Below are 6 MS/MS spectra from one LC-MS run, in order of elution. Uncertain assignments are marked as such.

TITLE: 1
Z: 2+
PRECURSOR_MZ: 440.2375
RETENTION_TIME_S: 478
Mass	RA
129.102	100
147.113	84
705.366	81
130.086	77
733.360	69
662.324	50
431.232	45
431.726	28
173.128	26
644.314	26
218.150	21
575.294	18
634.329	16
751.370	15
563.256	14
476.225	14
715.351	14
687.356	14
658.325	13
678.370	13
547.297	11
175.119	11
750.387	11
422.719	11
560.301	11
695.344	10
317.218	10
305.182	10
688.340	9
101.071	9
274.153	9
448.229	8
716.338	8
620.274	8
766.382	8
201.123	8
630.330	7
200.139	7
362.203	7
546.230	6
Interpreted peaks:
129.102 y1-18
130.086 y1-17
147.113 y1
200.139 y2-18
201.123 y2-17
218.150 y2
305.182 y3
431.232 precursor-18^2+
431.726 precursor-17^2+
448.229 a3
476.225 b3
547.297 a4
575.294 b4
634.329 a5
644.314 b5-18
662.324 b5
705.366 a6
715.351 b6-18
716.338 b6-17
733.360 b6
Assignment: W[Trp->Kynurenin]REVSAK (highly likely, 85%)
Protein: Succinate-semialdehyde dehydrogenase, mitochondrial (ALDH5A1, P51649)
Protein's organism: Homo sapiens

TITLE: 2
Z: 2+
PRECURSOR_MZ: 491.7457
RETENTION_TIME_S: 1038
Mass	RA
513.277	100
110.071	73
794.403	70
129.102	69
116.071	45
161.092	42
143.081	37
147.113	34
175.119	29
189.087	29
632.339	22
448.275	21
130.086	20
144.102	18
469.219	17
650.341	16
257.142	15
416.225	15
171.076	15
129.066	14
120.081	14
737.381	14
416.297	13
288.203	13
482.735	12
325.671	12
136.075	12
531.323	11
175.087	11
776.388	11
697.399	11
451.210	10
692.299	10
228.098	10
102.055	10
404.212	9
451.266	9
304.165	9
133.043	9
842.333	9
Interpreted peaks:
129.102 y1-18
130.086 y1-17
147.113 y1
161.092 a2
171.076 b2-18
189.087 b2
228.098 b3-18
448.275 y4
482.735 precursor-18^2+
632.339 y5-18
737.381 y6
776.388 y7-18
794.403 y7
Assignment: STGSW[Oxidation]STLK (more likely than not, 75%)

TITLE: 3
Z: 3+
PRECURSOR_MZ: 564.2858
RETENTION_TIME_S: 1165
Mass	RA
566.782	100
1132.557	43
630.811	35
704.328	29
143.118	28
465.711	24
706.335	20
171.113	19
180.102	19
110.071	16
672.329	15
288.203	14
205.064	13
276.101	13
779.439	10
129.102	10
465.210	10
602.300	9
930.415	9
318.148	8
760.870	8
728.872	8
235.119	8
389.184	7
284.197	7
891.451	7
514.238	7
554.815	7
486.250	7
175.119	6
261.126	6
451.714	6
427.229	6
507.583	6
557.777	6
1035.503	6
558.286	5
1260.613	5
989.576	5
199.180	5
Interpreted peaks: no assignments
Assignment: no reliable match

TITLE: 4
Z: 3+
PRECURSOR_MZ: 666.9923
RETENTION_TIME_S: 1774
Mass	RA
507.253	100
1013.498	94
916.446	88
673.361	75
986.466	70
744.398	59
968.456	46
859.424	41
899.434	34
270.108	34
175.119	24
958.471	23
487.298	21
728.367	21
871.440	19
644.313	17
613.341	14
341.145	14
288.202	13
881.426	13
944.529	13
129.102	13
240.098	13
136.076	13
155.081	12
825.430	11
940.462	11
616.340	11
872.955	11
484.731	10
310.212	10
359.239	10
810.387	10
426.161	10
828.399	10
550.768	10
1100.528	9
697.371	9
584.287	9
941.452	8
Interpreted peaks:
155.081 internal PG
175.119 y1
270.108 internal PGD
288.202 y2
341.145 internal PGDA
359.239 y3
484.731 b9-18^2+
487.298 y4
507.253 y10^2+
550.768 y11^2+
616.340 y5
644.313 b5
673.361 y6
744.398 y7
810.387 b7-18
828.399 b7
859.424 y8
871.440 a8
881.426 b8-18
899.434 b8
916.446 y9
958.471 a9
968.456 b9-18
986.466 b9
1013.498 y10
1100.528 y11
Assignment: GW[Oxidation]LRDPSASPGDAGEQAIR (more likely than not, 70%)

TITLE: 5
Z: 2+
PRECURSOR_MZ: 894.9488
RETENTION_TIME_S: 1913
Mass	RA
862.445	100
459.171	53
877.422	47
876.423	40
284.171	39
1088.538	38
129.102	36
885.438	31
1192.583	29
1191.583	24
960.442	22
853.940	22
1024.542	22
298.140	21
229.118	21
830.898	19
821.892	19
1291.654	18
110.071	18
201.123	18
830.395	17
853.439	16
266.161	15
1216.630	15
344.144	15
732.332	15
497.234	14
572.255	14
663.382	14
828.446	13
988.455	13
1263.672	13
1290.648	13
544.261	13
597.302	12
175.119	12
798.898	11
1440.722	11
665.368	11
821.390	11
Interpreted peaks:
110.071 immonium H
129.102 y1-18
201.123 a2
229.118 b2
266.161 y2-18
284.171 y2
344.144 b3
459.171 b4
497.234 y4-17
544.261 a5
572.255 b5
597.302 y5-64
665.368 y11^2+
732.332 y6
821.390 b14^2+
821.892 b14^2+ iso1
828.446 b7
862.445 precursor-64^2+
885.438 precursor-18^2+
960.442 y8
1024.542 y9-64
1088.538 y9
1216.630 y10
1440.722 b13-64
Assignment: DLDDLKKEVAM[Oxidation]TEHK picked at isotope +1 (almost certain, 99%)
Protein: Sodium/potassium-transporting ATPase subunit alpha-3 (ATP1A3, P13637)
Protein's organism: Homo sapiens

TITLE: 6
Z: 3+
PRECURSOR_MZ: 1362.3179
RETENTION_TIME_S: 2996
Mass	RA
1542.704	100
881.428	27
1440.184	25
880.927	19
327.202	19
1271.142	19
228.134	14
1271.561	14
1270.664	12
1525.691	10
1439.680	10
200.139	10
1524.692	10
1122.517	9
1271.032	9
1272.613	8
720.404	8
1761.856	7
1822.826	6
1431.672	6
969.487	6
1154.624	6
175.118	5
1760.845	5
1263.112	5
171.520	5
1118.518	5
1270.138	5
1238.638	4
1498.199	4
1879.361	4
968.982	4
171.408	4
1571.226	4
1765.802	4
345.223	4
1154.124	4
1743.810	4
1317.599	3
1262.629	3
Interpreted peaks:
175.118 y1
200.139 a2
228.134 b2
327.202 b3
880.927 y15^2+
881.428 y15^2+ iso1
1122.517 y9
1263.112 y22^2+
1431.672 y25-17^2+
1440.184 y25^2+
1571.226 y27^2+
1743.810 y15-17
1760.845 y15
1761.856 y15 iso1
Assignment: NLVINC[Carbamidomethyl]EVFDPQEHENIN[Deamidated]GVPPHLGHPFHWGGHER picked at isotope +2 (less likely, 30%); alternatively NLVINC[Carbamidomethyl]EVFDPQEHENINGVPPHLGHPFHWGGHER picked at isotope +3 (less likely, 20%); alternatively NLVINC[Carbamidomethyl]EVFDPQEHEN[Deamidated]INGVPPHLGHPFHWGGHER picked at isotope +2 (less likely, 5%)

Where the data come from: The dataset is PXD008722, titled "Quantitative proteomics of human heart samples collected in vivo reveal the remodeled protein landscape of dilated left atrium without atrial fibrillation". Material from Homo sapiens was analysed. Deep label-free proteomics of cardiac biopsies taken during mitral valve surgery from patients with mitral valve regurgitation and dilated left atrium but no atrial fibrillation, comparing right atrium, left atrium and left ventricle. These runs cover only right atrial biopsies from three individuals, each pre-fractionated into 12 high-pH fractions. Sample conditions: material: right atrium biopsy; clinical group: mitral valve regurgitation; fraction: 12. Digest: trypsin. Tandem mass spectra were obtained on Q Exactive by means of HCD fragmentation.